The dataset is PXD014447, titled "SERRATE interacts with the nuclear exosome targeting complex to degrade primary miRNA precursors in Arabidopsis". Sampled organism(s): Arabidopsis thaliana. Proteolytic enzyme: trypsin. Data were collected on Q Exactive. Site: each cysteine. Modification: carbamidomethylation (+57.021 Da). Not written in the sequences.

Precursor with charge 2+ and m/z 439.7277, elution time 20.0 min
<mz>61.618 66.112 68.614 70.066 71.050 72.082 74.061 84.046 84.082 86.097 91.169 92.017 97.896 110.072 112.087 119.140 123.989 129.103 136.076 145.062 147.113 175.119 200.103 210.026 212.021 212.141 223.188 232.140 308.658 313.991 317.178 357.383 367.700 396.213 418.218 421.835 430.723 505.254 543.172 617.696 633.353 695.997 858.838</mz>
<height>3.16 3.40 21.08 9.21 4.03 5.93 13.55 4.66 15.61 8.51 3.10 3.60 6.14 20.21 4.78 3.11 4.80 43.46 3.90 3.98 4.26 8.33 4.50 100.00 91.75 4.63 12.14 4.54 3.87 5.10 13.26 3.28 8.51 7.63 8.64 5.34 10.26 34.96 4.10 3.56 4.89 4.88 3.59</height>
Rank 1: SGTKSWGR
ID confidence: almost certain, 99%
Modifications: none
Molecular formula: C37H59N13O12
Theoretical neutral mass: 877.4406 Da
Error: +0.3 ppm
Residues the ladder does not order: none
Fragment matches: {"175.119": "y1 +R", "232.140": "y2 +G", "418.218": "y3 +W", "505.254": "y4 +S", "633.353": "y5 +K", "317.178": "y5^2", "367.700": "y6^2 +T", "396.213": "y7^2 +G", "145.062": "b2 +SG", "430.723": "precursor-18^2", "74.061": "imm T", "84.082": "imm K-17", "112.087": "imm R-17"}